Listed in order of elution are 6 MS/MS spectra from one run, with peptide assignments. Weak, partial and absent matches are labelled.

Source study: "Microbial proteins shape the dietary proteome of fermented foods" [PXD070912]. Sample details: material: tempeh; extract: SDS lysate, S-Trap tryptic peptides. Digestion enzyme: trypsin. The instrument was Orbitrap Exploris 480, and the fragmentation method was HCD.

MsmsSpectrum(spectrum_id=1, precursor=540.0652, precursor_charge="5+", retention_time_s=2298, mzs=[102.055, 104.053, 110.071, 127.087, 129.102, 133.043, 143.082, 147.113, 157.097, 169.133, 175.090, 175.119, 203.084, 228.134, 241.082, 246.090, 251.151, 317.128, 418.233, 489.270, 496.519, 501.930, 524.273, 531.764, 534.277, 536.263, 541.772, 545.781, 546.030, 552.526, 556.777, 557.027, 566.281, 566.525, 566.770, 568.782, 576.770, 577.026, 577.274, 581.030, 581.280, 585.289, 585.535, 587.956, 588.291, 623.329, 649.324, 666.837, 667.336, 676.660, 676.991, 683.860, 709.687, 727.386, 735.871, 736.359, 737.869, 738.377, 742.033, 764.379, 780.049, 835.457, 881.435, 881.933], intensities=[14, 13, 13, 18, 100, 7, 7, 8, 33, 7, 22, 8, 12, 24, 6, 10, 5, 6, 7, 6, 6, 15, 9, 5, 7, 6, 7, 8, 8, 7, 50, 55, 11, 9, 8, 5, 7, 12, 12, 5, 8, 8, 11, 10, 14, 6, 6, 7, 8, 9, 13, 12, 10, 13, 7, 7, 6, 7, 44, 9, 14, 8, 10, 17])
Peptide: GVAMNPVEHPHGGGNHQHIGHASTVR
Posterior probability: 90%
Fragment annotation: 175.119 y1 | 727.386 y7 | 489.270 y9++ | 735.871 y14++ | 764.379 y15++ | 881.435 y17++ | 587.956 y17+++ | 676.660 y19+++ | 709.687 y20+++ | 742.033 y21+++ | 780.049 y22+++ | 157.097 b2 | 228.134 b3 | 576.770 b11-NH3++ | 129.102 a2 | 175.090 internal-AM-CO | 203.084 internal-AM | 246.090 internal-MN | 251.151 internal-HI | 317.128 internal-AMN | 102.055 Imm-E | 104.053 Imm-M | 110.071 Imm-H | 588.291 y17+++ isotope | 676.991 y19+++ isotope | 881.933 y17++ isotope

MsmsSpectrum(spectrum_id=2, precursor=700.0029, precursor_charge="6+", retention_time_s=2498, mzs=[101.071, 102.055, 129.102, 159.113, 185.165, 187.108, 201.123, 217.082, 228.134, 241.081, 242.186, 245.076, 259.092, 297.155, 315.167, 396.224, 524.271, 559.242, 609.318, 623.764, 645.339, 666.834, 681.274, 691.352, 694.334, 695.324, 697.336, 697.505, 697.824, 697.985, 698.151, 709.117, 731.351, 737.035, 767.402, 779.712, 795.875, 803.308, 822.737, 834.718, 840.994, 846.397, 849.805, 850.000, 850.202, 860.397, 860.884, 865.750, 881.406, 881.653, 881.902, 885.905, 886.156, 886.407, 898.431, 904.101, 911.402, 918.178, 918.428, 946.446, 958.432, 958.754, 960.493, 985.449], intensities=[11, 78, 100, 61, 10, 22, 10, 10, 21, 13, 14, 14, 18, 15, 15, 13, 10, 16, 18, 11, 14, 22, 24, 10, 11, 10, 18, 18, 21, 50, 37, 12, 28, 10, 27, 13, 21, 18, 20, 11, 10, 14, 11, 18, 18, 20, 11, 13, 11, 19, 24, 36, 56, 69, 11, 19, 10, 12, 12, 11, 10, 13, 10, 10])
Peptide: GGLSVIKPPTDEQQQRPQEEEEEEEDEKPQC[Carbamidomethyl]KGKDK
Posterior probability: 90%
Fragment annotation: 960.493 y8 | 609.318 y10++ | 666.834 y11++ | 731.351 y12++ | 795.875 y13++ | 860.397 y14++ | 958.432 y23+++ | 228.134 b3 | 315.167 b4 | 129.102 y1-H2O | 187.108 y3-NH3++ | 297.155 b4-H2O | 396.224 b5-H2O | 101.071 Imm-Q | 102.055 Imm-E

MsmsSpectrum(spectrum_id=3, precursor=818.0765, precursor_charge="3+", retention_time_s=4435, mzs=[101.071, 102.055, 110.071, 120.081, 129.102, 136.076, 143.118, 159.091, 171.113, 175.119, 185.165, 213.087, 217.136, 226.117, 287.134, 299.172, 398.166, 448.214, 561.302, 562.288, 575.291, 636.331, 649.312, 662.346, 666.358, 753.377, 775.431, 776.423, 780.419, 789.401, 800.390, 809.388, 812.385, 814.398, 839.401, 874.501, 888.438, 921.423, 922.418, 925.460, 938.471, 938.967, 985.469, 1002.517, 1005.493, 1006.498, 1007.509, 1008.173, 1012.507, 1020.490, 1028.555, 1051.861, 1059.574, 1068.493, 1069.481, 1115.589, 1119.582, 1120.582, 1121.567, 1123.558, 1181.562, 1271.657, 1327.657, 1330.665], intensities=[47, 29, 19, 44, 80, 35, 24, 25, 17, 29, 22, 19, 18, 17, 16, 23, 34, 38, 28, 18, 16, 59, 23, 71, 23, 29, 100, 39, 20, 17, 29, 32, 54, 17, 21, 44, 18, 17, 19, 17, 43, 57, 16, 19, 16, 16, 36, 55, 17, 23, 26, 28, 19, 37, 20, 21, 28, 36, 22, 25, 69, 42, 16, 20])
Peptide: SSSAVEKSYELPDGQVITIGSER
Posterior probability: 90%
Fragment annotation: 175.119 y1 | 448.214 y4 | 561.302 y5 | 662.346 y6 | 775.431 y7 | 874.501 y8 | 1059.574 y10 | 1271.657 y12 | 636.331 y12++ | 1068.493 b10 | 1181.562 b11 | 839.401 b16++ | 287.134 y2-NH3 | 921.423 b9-H2O | 922.418 b9-NH3 | 398.166 internal-PDGQ | 101.071 Imm-Q | 102.055 Imm-E | 136.076 Imm-Y

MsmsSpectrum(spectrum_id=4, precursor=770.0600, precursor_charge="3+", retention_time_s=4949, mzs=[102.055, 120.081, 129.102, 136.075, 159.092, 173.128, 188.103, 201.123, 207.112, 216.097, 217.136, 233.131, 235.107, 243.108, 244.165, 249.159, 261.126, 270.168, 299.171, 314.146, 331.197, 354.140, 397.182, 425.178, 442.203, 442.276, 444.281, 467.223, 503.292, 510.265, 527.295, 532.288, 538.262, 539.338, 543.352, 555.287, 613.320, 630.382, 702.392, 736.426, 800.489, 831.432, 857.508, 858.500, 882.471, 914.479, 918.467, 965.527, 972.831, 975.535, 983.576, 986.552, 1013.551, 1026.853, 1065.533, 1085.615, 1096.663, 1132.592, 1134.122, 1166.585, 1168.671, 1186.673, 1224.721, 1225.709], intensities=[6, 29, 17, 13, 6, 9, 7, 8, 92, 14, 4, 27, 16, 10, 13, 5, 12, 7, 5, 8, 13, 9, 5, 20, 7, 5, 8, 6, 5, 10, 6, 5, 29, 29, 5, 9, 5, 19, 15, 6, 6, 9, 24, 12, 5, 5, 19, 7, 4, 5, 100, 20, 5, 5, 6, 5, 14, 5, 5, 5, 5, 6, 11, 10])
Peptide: M[Oxidation]IPTKPMVVETFSEYPPLGR
Posterior probability: 85%
Lower-ranked matches: MIPTKPM[Oxidation]VVETFSEYPPLGR - 15%
Too few site-determining ions to place the modification firmly.
Fragment annotation (top candidate): 442.276 y4 | 270.168 y5++ | 702.392 y6 | 831.432 y7 | 918.467 y8 | 1065.533 y9 | 1166.585 y10 | 261.126 b2 | 914.479 b8 | 1013.551 b9 | 613.320 b11-H2O++ | 233.131 a2 | 102.055 Imm-E | 120.081 Imm-F | 136.075 Imm-Y

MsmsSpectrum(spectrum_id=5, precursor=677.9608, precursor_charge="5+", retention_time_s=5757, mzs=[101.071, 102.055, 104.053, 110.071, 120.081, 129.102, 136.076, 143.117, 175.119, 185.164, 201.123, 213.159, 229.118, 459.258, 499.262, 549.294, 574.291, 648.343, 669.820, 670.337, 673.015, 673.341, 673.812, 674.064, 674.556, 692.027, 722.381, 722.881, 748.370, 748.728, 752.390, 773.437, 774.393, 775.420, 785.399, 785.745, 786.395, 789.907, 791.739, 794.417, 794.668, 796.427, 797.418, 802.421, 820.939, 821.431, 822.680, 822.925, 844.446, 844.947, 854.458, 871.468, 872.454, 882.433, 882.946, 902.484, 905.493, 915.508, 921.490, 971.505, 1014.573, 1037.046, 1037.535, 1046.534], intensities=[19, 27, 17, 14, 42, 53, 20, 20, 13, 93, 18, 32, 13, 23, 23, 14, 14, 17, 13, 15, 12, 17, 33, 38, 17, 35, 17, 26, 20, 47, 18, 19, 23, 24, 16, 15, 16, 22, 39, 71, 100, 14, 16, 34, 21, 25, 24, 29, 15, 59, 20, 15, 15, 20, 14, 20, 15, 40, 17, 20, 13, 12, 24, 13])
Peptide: VINDRFGIVEGLMTTVHSITATQKTVDGPSAK
Posterior probability: 90%
Fragment annotation: 459.258 y5 | 574.291 y6 | 673.341 y7 | 774.393 y8 | 902.484 y9 | 752.390 y15++ | 820.939 y16++ | 971.505 y19++ | 1037.046 y20++ | 213.159 b2 | 802.421 b7 | 915.508 b8 | 1014.573 b9 | 722.881 b13++ | 871.468 b24+++ | 129.102 y1-H2O | 201.123 y2-NH3 | 785.399 b7-NH3 | 185.164 a2 | 674.556 p-NH3^5 | 499.262 internal-INDR | 101.071 Imm-Q | 102.055 Imm-E | 104.053 Imm-M | 110.071 Imm-H | 120.081 Imm-F

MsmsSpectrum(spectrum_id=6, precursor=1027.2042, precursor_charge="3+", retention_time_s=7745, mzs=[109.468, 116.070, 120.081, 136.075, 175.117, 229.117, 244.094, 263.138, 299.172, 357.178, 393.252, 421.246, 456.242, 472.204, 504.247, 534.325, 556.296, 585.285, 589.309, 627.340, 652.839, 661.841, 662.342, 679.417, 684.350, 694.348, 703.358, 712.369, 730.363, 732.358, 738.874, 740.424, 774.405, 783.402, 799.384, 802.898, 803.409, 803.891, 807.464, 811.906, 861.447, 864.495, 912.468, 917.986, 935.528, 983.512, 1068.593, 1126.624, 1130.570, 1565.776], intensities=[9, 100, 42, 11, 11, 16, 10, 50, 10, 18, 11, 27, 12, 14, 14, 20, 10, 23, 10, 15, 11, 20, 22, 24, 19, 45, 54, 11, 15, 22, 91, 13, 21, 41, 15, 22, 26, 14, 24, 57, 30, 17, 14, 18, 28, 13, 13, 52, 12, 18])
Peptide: QPLVIQGAGAGNDTTAAGVLADIVDIQDLFP
Posterior probability: 60%
Fragment annotation: 116.070 y1 | 263.138 y2 | 679.417 b6 | 807.464 b8 | 864.495 b9 | 935.528 b10 | 1565.776 b17 | 421.246 b4-NH3 | 534.325 b5-NH3 | 299.172 internal-IQG | 357.178 internal-DIQ | 456.242 internal-VDIQ | 472.204 internal-DIQD | 504.247 internal-QDLF | 120.081 Imm-F